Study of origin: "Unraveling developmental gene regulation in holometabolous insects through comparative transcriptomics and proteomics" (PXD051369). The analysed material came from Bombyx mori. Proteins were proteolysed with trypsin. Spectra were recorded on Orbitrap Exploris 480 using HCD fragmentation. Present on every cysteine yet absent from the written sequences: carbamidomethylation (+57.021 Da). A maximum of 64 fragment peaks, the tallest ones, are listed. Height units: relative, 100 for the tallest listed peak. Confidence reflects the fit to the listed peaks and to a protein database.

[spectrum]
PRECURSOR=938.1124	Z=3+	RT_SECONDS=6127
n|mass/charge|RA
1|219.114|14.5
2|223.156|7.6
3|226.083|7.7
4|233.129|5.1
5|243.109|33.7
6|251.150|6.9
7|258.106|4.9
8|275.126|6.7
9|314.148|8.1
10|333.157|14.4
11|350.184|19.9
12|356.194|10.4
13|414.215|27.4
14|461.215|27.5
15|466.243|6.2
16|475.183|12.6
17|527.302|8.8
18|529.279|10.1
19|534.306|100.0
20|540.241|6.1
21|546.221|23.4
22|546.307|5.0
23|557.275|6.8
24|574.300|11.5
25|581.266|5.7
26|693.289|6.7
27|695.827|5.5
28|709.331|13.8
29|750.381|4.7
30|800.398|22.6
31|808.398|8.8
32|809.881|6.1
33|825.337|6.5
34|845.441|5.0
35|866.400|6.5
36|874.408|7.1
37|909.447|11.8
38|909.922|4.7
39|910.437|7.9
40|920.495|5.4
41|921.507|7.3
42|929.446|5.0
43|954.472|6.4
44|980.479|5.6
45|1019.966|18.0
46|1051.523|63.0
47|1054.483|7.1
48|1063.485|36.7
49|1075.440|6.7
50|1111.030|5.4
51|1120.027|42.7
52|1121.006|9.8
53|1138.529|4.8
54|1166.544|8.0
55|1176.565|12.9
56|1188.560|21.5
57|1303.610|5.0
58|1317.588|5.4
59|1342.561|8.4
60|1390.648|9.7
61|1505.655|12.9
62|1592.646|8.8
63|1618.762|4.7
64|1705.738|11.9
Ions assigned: 534.31 [y4]; 750.38 [y6]; 954.47 [y8]; 1051.52 [y9]; 1303.61 [y11]; 1390.65 [y12]; 695.83 [y12^2]; 1618.76 [y14]; 809.88 [y14^2]; 874.41 [y15^2]; 909.92 [y16^2]; 1019.97 [y18^2]; 1063.49 [y19^2]; 1120.03 [y20^2]; 1176.57 [y21^2]; 219.11 [b2]; 333.16 [b3]; 461.22 [b4]; 574.30 [b5]; 1054.48 [y19-18^2]; 1111.03 [y20-18^2]; 557.28 [b5-17]; 546.31 [a5]; 243.11 [internal-NQ]; 314.15 [internal-ANQ]; 356.19 [internal-NQI]
First choice: FANQILSYGAELDSDHPGFTDPVYR
Match probability: 0.99
PTMs: none
Chemical formula: C127H182N32O41
Cleavages seen: 15 of 24
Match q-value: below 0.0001
Precursor neutral mass: 2811.315 Da
Order not fixed by the main ion series: F1-A2, Y8-G9, L12-D13, D15-H16, G18-F19, T20-D21, P22-R25